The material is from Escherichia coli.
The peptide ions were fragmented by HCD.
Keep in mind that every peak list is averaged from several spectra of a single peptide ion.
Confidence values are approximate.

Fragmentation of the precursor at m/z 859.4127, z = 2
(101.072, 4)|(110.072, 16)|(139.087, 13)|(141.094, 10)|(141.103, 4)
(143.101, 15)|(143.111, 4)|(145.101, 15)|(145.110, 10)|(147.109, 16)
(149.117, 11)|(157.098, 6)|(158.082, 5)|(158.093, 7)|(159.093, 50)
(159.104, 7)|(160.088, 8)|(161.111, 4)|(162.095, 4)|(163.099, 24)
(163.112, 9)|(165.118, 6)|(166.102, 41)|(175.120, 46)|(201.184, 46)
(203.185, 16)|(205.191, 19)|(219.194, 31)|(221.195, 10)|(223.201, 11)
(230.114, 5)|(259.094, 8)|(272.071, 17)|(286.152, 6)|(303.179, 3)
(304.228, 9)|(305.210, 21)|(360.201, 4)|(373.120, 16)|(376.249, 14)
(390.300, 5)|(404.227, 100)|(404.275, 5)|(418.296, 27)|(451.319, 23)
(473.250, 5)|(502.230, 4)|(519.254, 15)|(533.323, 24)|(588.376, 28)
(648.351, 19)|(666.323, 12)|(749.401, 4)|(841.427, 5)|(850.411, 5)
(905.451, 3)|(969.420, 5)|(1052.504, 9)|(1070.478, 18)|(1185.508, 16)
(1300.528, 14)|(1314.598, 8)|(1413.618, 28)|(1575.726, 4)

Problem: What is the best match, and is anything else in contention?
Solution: (itraq8)-LDDTSSEFN(deam)TQR (confident, 99%)

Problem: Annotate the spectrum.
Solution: y3 at 404.227 | y1 at 175.120 | b1 at 418.296 | b2 at 533.323 | intact tag at 305.210 | b3 at 648.351 | y9 at 1070.478 | y10 at 1185.508 | y4 at 519.254 | y11 at 1300.528 | y5 at 666.323 | b7 at 1052.504 | b9 at 1314.598 | y1-NH3 at 158.093 | y2-NH3 at 286.152 | a1 at 390.300 | y8 at 969.420 | p-H2O++ at 850.411 | y4-NH3 at 502.230 | imm(Q) at 101.072 | b4 at 749.401 | y2 at 303.179 | b6-H2O at 905.451